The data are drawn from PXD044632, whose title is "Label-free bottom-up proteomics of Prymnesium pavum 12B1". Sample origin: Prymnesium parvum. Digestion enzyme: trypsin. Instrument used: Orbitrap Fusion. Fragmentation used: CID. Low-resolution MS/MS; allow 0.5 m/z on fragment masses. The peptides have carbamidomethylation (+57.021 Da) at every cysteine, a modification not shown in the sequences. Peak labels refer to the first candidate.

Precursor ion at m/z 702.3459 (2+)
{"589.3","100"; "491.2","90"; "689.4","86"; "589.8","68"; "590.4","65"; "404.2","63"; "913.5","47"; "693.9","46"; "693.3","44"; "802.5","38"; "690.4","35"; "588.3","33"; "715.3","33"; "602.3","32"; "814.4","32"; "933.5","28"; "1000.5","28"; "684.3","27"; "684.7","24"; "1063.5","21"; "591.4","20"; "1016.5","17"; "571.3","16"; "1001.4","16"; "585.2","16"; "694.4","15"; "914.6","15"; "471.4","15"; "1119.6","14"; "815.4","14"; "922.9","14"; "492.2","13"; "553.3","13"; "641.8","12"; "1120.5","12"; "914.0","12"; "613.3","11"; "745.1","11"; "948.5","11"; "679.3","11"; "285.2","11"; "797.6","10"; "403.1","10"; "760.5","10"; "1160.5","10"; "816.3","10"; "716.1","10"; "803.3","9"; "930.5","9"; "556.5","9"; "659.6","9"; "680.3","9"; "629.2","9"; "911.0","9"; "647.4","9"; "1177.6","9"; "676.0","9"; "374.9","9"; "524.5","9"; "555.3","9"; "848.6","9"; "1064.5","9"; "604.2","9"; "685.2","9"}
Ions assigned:
  285.2 b3
  404.2 y3
  471.4 b5
  491.2 y4
  492.2 y4 iso1
  585.2 b6-17
  602.3 b6
  689.4 y6
  690.4 y6 iso1
  693.3 precursor-18^2
  715.3 b7
  716.1 b7 iso1
  802.5 y7
  803.3 y7 iso1
  814.4 b8
  815.4 b8 iso1
  913.5 b9
  933.5 y8
  1000.5 b10
  1001.4 b10 iso1
  1119.6 y10
  1120.5 y10 iso1
Best candidate: ANVDAMIVVSNDR
Posterior probability: 0.99
Bonds covered: 7 of 12; Taxon: Prymnesium parvum; Measured neutral mass: 1402.677 Da